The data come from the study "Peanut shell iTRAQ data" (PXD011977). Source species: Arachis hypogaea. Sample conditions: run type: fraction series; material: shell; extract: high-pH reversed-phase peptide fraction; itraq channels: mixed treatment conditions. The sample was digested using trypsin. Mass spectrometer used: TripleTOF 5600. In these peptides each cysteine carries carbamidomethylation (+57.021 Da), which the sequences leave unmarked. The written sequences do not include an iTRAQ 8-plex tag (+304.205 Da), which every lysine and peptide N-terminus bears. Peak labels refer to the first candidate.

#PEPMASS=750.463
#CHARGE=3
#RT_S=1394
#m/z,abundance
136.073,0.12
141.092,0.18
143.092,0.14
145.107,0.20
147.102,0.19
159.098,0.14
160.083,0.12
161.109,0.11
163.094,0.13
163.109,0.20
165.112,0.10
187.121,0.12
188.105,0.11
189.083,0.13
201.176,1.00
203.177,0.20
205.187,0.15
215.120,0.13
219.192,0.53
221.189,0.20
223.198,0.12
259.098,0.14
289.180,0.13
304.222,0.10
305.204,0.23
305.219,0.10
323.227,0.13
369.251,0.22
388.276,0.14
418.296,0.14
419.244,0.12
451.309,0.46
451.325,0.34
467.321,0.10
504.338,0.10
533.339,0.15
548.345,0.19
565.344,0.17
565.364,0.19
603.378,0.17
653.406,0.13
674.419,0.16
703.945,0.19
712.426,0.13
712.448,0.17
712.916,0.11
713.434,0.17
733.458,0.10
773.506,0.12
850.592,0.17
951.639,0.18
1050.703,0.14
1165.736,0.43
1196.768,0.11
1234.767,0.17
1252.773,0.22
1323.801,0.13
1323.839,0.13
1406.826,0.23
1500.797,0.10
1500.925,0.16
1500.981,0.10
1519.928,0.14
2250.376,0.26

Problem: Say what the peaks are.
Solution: 565.36 y2; 712.43 y3; 850.59 b2; 951.64 b3; 1050.70 b4; 1165.74 b5; 1252.77 b6; 1323.80 b7; 467.32 b3-H2O^2; 1234.77 b6-H2O; 653.41 b7-H2O^2; 1406.83 b8-H2O; 1519.93 b9-H2O

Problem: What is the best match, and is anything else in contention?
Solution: KITVDSATLFNK (0.99)

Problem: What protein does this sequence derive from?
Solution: 1-deoxy-D-xylulose-5-phosphate reductoisomerase (Ahy_A01g001970, A0A445EQ23), residues 282 to 293; number of other genes with the same peptide: 1.

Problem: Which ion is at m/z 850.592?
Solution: mz=850.592; ion=b2; description=the first 2 residues (KI), charge 1+

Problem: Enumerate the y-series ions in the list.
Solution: y2 and y3.

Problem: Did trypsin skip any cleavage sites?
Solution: 1; cleavage was missed after K1.